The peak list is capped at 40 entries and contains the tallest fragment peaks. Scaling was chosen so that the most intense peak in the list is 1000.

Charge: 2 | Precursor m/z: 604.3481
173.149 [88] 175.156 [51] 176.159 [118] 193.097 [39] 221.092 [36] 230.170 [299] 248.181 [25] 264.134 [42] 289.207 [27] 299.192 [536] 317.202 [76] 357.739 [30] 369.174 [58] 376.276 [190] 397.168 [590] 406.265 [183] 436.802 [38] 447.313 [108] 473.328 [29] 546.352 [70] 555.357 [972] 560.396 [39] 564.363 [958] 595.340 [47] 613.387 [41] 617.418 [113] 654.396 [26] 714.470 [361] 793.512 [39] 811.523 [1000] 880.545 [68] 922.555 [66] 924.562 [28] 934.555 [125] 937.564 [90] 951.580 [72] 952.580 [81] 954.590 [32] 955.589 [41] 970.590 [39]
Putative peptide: (+229.16)-S(+79.97)PPGLAK(+229.16) - secure, 99%
PTMs: a TMT 6/10/11-plex tag on the N-terminus, phosphorylation on S1 and a TMT 6/10/11-plex tag on K7 | Mass error: +3.1 ppm | From protein: Tensin-1 (Tns1, E9Q0S6) | Protein positions: 1126-1132 | Species: Mus musculus | Measured neutral mass: 1206.682 Da
Interpreted peaks: 230.170 (intact tag), 357.739 (y5++), 369.174 (a1), 376.276 (y1), 397.168 (b1), 406.265 (y6++), 447.313 (y2), 555.357 (parent-H3PO4++), 560.396 (y3), 595.340 (parent-H2O++), 617.418 (y4), 714.470 (y5), 811.523 (y6)

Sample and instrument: The sample originates from Mus musculus. Recorded for this sample: strain: C57BL/6J; material: quadriceps muscle; extract: TiO2 phosphopeptide enrichment (acetyl-lysine flow-through); sex: male; mixed groups: young, aged, aged + Corylin, pooled reference. The proteins had been digested by trypsin. Data were collected on Orbitrap Fusion Lumos.